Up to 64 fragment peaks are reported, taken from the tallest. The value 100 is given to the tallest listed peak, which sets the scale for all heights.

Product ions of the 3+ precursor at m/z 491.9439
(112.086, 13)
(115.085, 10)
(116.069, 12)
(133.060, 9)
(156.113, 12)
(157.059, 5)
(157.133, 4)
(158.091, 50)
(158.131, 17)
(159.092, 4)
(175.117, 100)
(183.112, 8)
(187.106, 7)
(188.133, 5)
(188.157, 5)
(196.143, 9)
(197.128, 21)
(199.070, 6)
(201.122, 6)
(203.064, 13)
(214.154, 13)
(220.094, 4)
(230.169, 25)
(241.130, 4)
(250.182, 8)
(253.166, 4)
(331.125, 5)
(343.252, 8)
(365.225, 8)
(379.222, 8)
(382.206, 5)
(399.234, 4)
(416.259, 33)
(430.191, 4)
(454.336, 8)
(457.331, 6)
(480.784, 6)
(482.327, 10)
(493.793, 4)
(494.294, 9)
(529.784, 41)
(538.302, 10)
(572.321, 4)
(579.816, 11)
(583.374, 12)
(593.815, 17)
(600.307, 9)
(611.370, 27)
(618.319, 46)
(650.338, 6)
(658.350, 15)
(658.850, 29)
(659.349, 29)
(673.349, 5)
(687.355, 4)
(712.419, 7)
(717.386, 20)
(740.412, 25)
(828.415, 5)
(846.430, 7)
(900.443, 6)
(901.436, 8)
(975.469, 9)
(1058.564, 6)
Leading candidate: (+229.16)-LREEVSDQIR
How sure: firm, 99%
Elemental formula: C59[13C]4H109N18[15N]O21
Theoretical neutral mass: 1472.8150 Da
Error: -3.5 ppm
Share of listed intensity explained: 59%
Cleavages seen: 8 of 9
Measured neutral mass: 1472.810 Da
Interpreted peaks:
(112.086, 13) [imm(R-17)]
(115.085, 10) [none]
(116.069, 12) [none]
(133.060, 9) [none]
(156.113, 12) [none]
(157.059, 5) [none]
(157.133, 4) [none]
(158.091, 50) [y1-17]
(158.131, 17) [none]
(159.092, 4) [none]
(175.117, 100) [y1]
(183.112, 8) [none]
(187.106, 7) [internal-VS]
(188.133, 5) [none]
(188.157, 5) [none]
(196.143, 9) [none]
(197.128, 21) [none]
(199.070, 6) [none]
(201.122, 6) [none]
(203.064, 13) [internal-SD]
(214.154, 13) [none]
(220.094, 4) [none]
(230.169, 25) [intact tag]
(241.130, 4) [none]
(250.182, 8) [b2^2+]
(253.166, 4) [none]
(331.125, 5) [internal-SDQ]
(343.252, 8) [b1]
(365.225, 8) [none]
(379.222, 8) [b4^2+]
(382.206, 5) [none]
(399.234, 4) [y3-17]
(416.259, 33) [y3]
(430.191, 4) [internal-VSDQ]
(454.336, 8) [none]
(457.331, 6) [none]
(480.784, 6) [none]
(482.327, 10) [b2-17]
(493.793, 4) [none]
(494.294, 9) [none]
(529.784, 41) [b7^2+]
(538.302, 10) [none]
(572.321, 4) [none]
(579.816, 11) [none]
(583.374, 12) [none]
(593.815, 17) [b8^2+]
(600.307, 9) [y5-18]
(611.370, 27) [b3-17]
(618.319, 46) [y5]
(650.338, 6) [none]
(658.350, 15) [none]
(658.850, 29) [none]
(659.349, 29) [none]
(673.349, 5) [none]
(687.355, 4) [none]
(712.419, 7) [none]
(717.386, 20) [y6]
(740.412, 25) [b4-17]
(828.415, 5) [y7-18]
(846.430, 7) [y7]
(900.443, 6) [none]
(901.436, 8) [none]
(975.469, 9) [y8]
(1058.564, 6) [b7]

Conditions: EVs isolated from culture medium; proteins extracted with an exosome protein kit, reduced with DTT, alkylated with iodoacetamide, trypsin digested, C18 desalted, TMT labelled, HPLC fractionated, LC-MS/MS, MaxQuant. Conditions of this sample: organism: Haematococcus pluvialis; material: extracellular vesicles from culture medium; treatment: high light (350 µmol/m2/s) and sodium acetate (45 mM) stress; extract: exosome protein extraction kit, tryptic peptides; method: TMT labelling, HPLC fractionation, LC-MS/MS. Digestion protease: trypsin.